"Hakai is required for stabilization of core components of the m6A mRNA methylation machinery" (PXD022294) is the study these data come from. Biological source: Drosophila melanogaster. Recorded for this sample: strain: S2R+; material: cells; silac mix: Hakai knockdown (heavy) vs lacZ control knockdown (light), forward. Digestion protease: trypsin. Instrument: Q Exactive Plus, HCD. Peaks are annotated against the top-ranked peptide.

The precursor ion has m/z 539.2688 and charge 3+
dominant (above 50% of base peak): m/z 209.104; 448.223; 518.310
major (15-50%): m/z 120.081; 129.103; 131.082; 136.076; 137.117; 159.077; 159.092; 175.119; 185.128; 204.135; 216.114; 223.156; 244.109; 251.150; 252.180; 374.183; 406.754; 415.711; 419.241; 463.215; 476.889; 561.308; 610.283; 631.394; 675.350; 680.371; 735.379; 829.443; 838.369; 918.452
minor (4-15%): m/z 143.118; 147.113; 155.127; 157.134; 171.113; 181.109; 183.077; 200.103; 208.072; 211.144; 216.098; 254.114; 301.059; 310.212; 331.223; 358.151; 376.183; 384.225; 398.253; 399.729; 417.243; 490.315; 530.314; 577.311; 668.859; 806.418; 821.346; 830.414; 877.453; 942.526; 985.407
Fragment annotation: y1 +K = 147.113 | y2 +G = 204.135 | y4 +GD = 376.183 | y5 +S = 463.215 | y6 +F = 610.283 | y8 +NN = 838.369 | y9 +M(ox) = 985.407 | b2 +HA = 209.104 | b4 +PL = 419.241 | b5 +V = 518.310 | b6 +I = 631.394 | y1-H2O = 129.103 | y8-NH3 = 821.346 | a2 = 181.109 | a5 = 490.315 | int PLV = 310.212 | imm(F) = 120.081
Shortlist:
* HAPLVIM(ox)NNFSGDGK | 0.99
Mods: oxidation on M7
Calculated monoisotopic mass: 1614.7824 Da
Intensity explained: 34%
Bond coverage: 10 of 14
Organism: Drosophila melanogaster
Measured neutral mass: 1614.785 Da